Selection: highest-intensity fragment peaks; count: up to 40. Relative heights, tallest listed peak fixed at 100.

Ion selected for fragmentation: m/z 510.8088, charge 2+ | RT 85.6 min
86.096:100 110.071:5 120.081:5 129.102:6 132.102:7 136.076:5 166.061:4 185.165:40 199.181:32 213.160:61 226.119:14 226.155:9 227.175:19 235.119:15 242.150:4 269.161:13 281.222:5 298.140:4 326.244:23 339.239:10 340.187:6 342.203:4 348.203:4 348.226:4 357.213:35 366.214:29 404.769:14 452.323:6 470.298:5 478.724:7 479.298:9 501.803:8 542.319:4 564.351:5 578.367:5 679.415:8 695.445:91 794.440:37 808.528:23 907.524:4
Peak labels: 86.096 (imm L/I), 110.071 (imm H), 132.102 (y1), 199.181 (a2), 227.175 (b2), 235.119 (int(PH)), 269.161 (y2), 342.203 (b3), 348.203 (y3-H2O), 366.214 (y3), 479.298 (y4), 501.803 (prec-H2O²⁺), 542.319 (b5), 578.367 (y5), 679.415 (y6), 794.440 (y7), 907.524 (y8)
Likeliest peptide: LLDTVLPHL (confident, 99%)
Mods: none; Elemental formula: C48H81N11O13; Mass error: +1.5 ppm; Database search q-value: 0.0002; Protein match: Cullin-associated NEDD8-dissociated protein 1 (CAND1, Q86VP6); Location: 1044-1052; Precursor neutral mass: 1019.603 Da
Probably mixed in: VLIPKLPQL, 2+, precursor 510.84. Ions: 213.160 (b2), 326.244 (b3), 357.213 (y3), 470.298 (y4), 695.445 (y6), 808.528 (y7)

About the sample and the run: The sample was prepared from Homo sapiens. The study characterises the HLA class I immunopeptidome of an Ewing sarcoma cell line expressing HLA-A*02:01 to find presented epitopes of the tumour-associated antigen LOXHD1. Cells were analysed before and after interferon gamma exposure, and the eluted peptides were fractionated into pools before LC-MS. Conditions of this sample: run type: fraction series; strain: SK-N-MC expressing HLA-A*02:01; material: cells; health: Ewing sarcoma; treatment: interferon gamma; dose: 100 IU/mL; time: 24 h; extract: HLA class I peptides (bb7.2 immunoprecipitation); fraction: 1. No protease was added before measurement. The peptide ions were fragmented by HCD; the mass spectrometer was Orbitrap Fusion.